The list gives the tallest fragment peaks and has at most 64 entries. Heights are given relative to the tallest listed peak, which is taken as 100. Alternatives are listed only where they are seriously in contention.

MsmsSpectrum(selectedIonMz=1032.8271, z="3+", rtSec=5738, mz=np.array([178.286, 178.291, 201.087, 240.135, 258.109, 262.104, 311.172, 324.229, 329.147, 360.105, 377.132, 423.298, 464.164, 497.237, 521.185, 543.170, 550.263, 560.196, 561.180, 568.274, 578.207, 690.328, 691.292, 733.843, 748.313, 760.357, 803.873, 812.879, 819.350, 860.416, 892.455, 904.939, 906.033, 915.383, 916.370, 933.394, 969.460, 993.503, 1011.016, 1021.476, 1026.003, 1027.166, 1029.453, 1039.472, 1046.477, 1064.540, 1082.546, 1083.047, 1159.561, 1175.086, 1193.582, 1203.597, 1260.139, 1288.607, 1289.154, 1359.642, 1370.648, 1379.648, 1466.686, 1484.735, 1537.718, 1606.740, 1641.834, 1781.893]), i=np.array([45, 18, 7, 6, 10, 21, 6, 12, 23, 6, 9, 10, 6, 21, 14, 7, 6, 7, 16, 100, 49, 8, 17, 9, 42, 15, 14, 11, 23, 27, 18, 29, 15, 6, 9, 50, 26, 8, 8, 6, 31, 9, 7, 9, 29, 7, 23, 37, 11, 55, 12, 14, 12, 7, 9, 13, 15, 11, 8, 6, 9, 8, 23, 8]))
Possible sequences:
1. AGEAPAAPQVTAEDASASLAELLNAGLGGSDNE, 0.99
Mods: none; Theoretical neutral mass: 3095.4531 Da; Error: +2.1 ppm; Intensity explained: 54%; Cleavages seen: 24 of 32; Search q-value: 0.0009; Protein: DNA-directed RNA polymerase subunit beta' (rpoC, P0A8T8); Precursor neutral mass: 3095.459 Da; Residues the ladder does not order: A1-E3, P5-A6, P8-V10, D14-A15, S18-L19, N32-E33
Interpreted peaks:
y2 262.104
y3 377.132
y4 464.164
y5 521.185
y6 578.207
y7 691.292
y8 748.313
y9 819.350
y10 933.394
y11 1046.477
y12 1159.561
y13 1288.607
y14 1359.642
b3 258.109
b4 329.147
b6 497.237
b7 568.274
b10 892.455
b11 993.503
b12 1064.540
b13 1193.582
b15 1379.648
b16 1466.686
b17 1537.718
y3-NH3 360.105
y6-H2O 560.196
y6-NH3 561.180
y10-H2O 915.383
y10-NH3 916.370
y11-NH3 1029.453
b7-H2O 550.263
b18-H2O 1606.740
int. EA 201.087
int. APA 240.135
int. APAA 311.172

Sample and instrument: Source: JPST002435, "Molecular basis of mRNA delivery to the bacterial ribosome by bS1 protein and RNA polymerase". Sampled organism(s): Escherichia coli. Proteins were cut into peptides with trypsin. Mass spectrometer Orbitrap Fusion Lumos, fragmentation HCD.